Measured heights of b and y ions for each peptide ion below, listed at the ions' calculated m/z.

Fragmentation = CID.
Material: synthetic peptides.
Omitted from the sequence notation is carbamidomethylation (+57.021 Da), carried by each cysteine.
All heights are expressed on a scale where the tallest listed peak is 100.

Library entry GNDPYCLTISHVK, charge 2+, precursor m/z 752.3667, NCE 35
246.18: 1 "y2+"
287.10: 1 "b3+"
383.24: 3 "y3+"
384.15: 1 "b4+"
399.25: 1 "y7++"
470.27: 13 "y4+"
479.26: 1 "y8++"
547.21: 2 "b5+"
560.79: 2 "y9++"
583.36: 7 "y5+"
609.32: 100 "y10++"
629.78: 1 "b11++"
666.83: 23 "y11++"
679.31: 1 "b12++"
684.40: 16 "y6+"
707.25: 6 "b6+"
723.86: 2 "y12++"
797.49: 11 "y7+"
820.33: 7 "b7+"
921.38: 3 "b8+"
957.52: 13 "y8+"
1034.46: 4 "b9+"
1120.58: 5 "y9+"
1121.49: 3 "b10+"
1217.63: 9 "y10+"
1258.55: 2 "b11+"
1332.66: 1 "y11+"
1357.62: 4 "b12+"

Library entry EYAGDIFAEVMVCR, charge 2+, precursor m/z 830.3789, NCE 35
293.11: 4 "b2+"
335.15: 19 "y2+"
364.15: 2 "b3+"
421.17: 1 "b4+"
434.22: 42 "y3+"
506.24: 2 "y8++"
536.20: 7 "b5+"
565.26: 66 "y4+"
620.30: 4 "y10++"
648.81: 4 "y11++"
649.28: 30 "b6+"
664.33: 36 "y5+"
684.33: 21 "y12++"
793.37: 47 "y6+"
796.35: 22 "b7+"
864.41: 67 "y7+"
867.39: 11 "b8+"
996.43: 15 "b9+"
1011.48: 100 "y8+"
1095.50: 31 "b10+"
1124.56: 25 "y9+"
1226.54: 18 "b11+"
1239.59: 8 "y10+"
1296.61: 10 "y11+"
1325.61: 15 "b12+"
1367.64: 8 "y12+"
1485.64: 10 "b13+"
1530.71: 1 "y13+"

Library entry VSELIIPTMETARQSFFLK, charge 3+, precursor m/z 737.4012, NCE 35
260.20: 1 "y2+"
316.15: 4 "b3+"
321.19: 1 "y5++"
385.22: 1 "y6++"
407.27: 1 "y3+"
429.23: 13 "b4+"
463.27: 1 "y7++"
542.32: 20 "b5+"
549.31: 1 "y9++"
554.33: 1 "y4+"
613.83: 1 "y10++"
641.37: 1 "y5+"
655.40: 17 "b6+"
679.35: 2 "y11++"
721.39: 3 "b13++"
729.87: 1 "y12++"
769.42: 2 "y6+"
778.40: 62 "y13++"
785.42: 1 "b14++"
828.93: 2 "b15++"
853.50: 3 "b8+"
891.48: 100 "y15++"
902.47: 1 "b16++"
925.53: 2 "y7+"
976.00: 2 "b17++"
984.54: 5 "b9+"
996.56: 1 "y8+"
1032.55: 3 "b18++"
1056.06: 16 "y18++"
1097.61: 1 "y9+"
1113.59: 1 "b10+"
1214.63: 1 "b11+"
1226.65: 1 "y10+"
1441.77: 1 "b13+"

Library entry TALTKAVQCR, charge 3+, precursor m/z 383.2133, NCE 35
168.08: 1 "y2++"
173.09: 22 "b2+"
175.12: 2 "y1+"
232.11: 1 "y3++"
258.16: 1 "b5++"
286.18: 4 "b3+"
317.16: 1 "y5++"
335.15: 2 "y2+"
343.22: 2 "b7++"
387.22: 1 "b4+"
407.25: 1 "b8++"
431.73: 18 "y7++"
463.21: 3 "y3+"
487.26: 1 "b9++"
488.27: 100 "y8++"
515.32: 1 "b5+"
523.79: 12 "y9++"
562.28: 1 "y4+"
586.36: 1 "b6+"
633.31: 1 "y5+"
685.42: 1 "b7+"
761.41: 1 "y6+"

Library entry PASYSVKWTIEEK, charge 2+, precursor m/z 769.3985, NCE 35
256.13: 10 "b3+"
276.16: 17 "y2+"
367.20: 1 "b7++"
403.21: 2 "y6++"
405.20: 12 "y3+"
419.19: 14 "b4+"
460.24: 2 "b8++"
467.26: 1 "y7++"
506.22: 12 "b5+"
518.28: 13 "y4+"
560.31: 10 "y9++"
567.30: 3 "b10++"
605.29: 13 "b6+"
619.33: 31 "y5+"
631.82: 7 "b11++"
641.84: 13 "y10++"
685.35: 100 "y11++"
696.35: 18 "b12++"
720.87: 46 "y12++"
733.39: 39 "b7+"
805.41: 86 "y6+"
919.47: 16 "b8+"
933.50: 61 "y7+"
1020.51: 18 "b9+"
1032.57: 29 "y8+"
1119.60: 46 "y9+"
1133.60: 29 "b10+"
1262.64: 48 "b11+"
1282.67: 14 "y10+"
1369.70: 15 "y11+"
1391.68: 25 "b12+"
1440.74: 3 "y12+"